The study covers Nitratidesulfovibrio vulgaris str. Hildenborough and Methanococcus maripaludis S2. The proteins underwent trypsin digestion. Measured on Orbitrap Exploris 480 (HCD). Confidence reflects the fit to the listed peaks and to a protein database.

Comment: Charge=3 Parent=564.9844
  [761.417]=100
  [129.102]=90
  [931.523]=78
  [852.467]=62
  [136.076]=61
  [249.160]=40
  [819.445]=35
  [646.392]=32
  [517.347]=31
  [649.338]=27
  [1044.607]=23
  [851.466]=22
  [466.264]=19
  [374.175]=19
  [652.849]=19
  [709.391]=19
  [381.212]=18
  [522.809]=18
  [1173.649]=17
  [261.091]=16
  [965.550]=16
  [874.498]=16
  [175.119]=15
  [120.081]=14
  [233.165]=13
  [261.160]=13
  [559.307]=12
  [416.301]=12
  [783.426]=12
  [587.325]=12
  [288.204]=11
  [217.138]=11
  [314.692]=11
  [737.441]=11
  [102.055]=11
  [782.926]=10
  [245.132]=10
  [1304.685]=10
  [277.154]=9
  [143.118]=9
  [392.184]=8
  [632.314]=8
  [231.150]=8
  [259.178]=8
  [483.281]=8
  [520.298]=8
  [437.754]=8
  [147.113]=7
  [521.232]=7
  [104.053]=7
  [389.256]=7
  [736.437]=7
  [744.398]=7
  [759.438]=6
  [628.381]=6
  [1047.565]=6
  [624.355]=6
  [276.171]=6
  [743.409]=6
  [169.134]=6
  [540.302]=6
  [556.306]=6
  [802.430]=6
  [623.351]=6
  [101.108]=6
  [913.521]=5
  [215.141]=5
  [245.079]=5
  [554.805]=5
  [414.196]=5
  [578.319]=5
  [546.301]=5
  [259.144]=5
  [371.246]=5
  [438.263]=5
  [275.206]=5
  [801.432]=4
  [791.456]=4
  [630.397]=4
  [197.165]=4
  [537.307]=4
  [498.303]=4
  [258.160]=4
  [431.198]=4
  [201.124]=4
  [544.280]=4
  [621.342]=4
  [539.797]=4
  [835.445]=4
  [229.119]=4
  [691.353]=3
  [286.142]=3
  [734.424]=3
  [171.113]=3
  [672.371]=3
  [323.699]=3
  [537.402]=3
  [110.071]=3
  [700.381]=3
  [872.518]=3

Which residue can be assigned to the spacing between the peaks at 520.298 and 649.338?
Between the peaks lies a gap of 129.040, matching glutamate (E), for which the residue mass is 129.043.

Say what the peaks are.
m/z 761.417: y6
m/z 931.523: y8
m/z 819.445: b7
m/z 646.392: y5
m/z 517.347: y4
m/z 649.338: b5
m/z 1044.607: y9
m/z 466.264: y8^2
m/z 374.175: int. LME
m/z 652.849: y11^2
m/z 709.391: y12^2
m/z 381.212: y6^2
m/z 522.809: y9^2
m/z 1173.649: y10
m/z 261.091: int. ME
m/z 874.498: y7
m/z 175.119: y1
m/z 120.081: imm. F
m/z 233.165: int. FL-28
m/z 261.160: int. FL
m/z 559.307: parent-17^3
m/z 416.301: y3
m/z 783.426: y13^2+i
m/z 587.325: y10^2
m/z 288.204: y2
m/z 217.138: int. LM-28
m/z 314.692: y5-18^2
m/z 102.055: imm. E
m/z 782.926: y13^2
m/z 245.132: int. LM
m/z 1304.685: y11
m/z 143.118: int. IG-28
m/z 632.314: b5-17
m/z 259.178: y4^2
m/z 520.298: b4
m/z 437.754: y7^2
m/z 104.053: imm. M
m/z 389.256: b3
m/z 628.381: y5-18
m/z 1047.565: b9
m/z 276.171: b2
m/z 743.409: y6-18
m/z 101.108: a1
m/z 913.521: y8-18
m/z 245.079: int. DE
m/z 578.319: y10-18^2
m/z 259.144: b2-17
m/z 371.246: b3-18
m/z 801.432: b7-18
m/z 258.160: b2-18
m/z 431.198: int. MEIG
m/z 201.124: int. ID-28
m/z 621.342: a5
m/z 229.119: int. ID
m/z 286.142: int. GID
m/z 171.113: int. IG
m/z 323.699: y5^2
m/z 700.381: y12-18^2

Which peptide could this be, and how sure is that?
KFLMEIGIDETKLR
Reliability: 0.99